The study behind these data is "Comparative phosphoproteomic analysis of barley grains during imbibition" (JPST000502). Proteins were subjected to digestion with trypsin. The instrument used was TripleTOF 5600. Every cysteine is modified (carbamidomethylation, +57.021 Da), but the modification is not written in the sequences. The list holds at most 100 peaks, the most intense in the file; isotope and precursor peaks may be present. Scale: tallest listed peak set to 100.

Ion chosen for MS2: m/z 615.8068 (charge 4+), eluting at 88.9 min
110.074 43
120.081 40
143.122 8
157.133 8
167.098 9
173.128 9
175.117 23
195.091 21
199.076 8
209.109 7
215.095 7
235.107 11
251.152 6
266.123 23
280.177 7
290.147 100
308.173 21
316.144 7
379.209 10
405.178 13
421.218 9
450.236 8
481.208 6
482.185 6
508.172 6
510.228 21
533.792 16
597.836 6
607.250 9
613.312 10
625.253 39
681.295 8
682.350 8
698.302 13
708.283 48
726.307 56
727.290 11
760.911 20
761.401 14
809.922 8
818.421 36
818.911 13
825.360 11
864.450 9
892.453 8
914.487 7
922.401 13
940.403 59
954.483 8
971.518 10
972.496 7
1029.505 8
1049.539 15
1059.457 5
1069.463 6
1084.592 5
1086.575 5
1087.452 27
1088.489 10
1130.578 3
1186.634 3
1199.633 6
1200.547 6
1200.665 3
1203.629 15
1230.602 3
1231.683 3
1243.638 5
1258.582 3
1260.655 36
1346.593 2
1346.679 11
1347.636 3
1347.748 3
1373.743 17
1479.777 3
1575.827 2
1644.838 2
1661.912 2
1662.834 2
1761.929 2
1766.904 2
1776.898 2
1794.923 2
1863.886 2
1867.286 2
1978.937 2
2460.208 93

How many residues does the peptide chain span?
The peptide is 22 residues long.

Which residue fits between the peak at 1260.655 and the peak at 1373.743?
Observed 113.088, residue mass 113.084, matched to leucine or isoleucine (L/I).

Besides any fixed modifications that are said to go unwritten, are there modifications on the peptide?
No, there is none to report.

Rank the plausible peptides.
HGLSDDTVDFIGHALALHRDDR
Confidence: very high

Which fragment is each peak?
175.117 -> y1, 290.147 -> y2, 405.178 -> y3, 533.792 -> y9(2+), 1203.629 -> y10, 1260.655 -> y11, 1373.743 -> y12, 760.911 -> y13(2+), 818.421 -> y14(2+), 195.091 -> b2, 308.173 -> b3, 510.228 -> b5, 625.253 -> b6, 726.307 -> b7, 825.360 -> b8, 940.403 -> b9, 1087.452 -> b10, 1200.547 -> b11, 681.295 -> y5-NH3, 864.450 -> y7-H2O, 1049.539 -> y9-NH3, 1243.638 -> y11-NH3, 809.922 -> y14-NH3(2+), 607.250 -> b6-H2O, 708.283 -> b7-H2O, 922.401 -> b9-H2O, 1069.463 -> b10-H2O, 280.177 -> a3, 1230.602 -> precursor(2+), 2460.208 -> precursor, 251.152 -> internal LH, 266.123 -> internal GHA, 379.209 -> internal IGHA, 110.074 -> H immonium, 120.081 -> F immonium

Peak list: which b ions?
b2, b3, b5, b6, b7, b8, b9, b10 and b11.